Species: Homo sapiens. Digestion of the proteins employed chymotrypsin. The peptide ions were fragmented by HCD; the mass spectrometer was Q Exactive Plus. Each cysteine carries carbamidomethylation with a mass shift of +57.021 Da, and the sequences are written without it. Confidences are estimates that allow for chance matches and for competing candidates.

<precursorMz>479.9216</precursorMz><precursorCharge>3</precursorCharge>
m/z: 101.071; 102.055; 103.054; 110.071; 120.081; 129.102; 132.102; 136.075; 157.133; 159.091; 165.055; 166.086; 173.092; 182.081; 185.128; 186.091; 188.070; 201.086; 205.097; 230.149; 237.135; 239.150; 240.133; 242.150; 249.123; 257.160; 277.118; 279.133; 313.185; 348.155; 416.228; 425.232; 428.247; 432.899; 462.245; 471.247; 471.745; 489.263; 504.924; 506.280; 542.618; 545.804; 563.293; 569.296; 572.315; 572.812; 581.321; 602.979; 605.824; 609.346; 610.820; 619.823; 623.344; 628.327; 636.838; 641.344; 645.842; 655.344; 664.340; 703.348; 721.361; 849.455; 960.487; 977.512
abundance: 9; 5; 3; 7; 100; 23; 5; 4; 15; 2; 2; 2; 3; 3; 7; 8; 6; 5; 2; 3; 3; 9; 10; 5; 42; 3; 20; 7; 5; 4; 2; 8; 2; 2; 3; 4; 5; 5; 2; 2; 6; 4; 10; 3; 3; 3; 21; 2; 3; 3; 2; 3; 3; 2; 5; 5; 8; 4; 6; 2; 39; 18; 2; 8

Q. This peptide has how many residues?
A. 13 residues in total.

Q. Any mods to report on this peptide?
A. None.

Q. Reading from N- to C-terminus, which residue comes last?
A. That is tyrosine (Y).

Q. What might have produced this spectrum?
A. FEAIQKGTGARPY, near certain, 99%

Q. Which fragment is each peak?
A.
mz,ion
120.08,F immonium
249.12,a2
721.36,y7
581.32,y11(2+)
277.12,b2
849.46,y8
157.13,internal-AI-CO
563.29,y5
101.07,Q immonium
645.84,y12(2+)
425.23,y8(2+)
977.51,y9
279.13,y2
185.13,internal-AI
664.34,y6
201.09,internal-EA
102.06,E immonium
489.26,y9(2+)
636.84,y12-H2O(2+)
242.15,internal-IQ
313.19,internal-AIQ
348.16,b3
136.08,Y immonium
545.80,y10(2+)
572.81,y11-NH3(2+)
257.16,internal-QK
572.32,y11-H2O(2+)
173.09,internal-EA-CO
182.08,y1
703.35,y7-H2O
960.49,y9-NH3
416.23,y8-H2O(2+)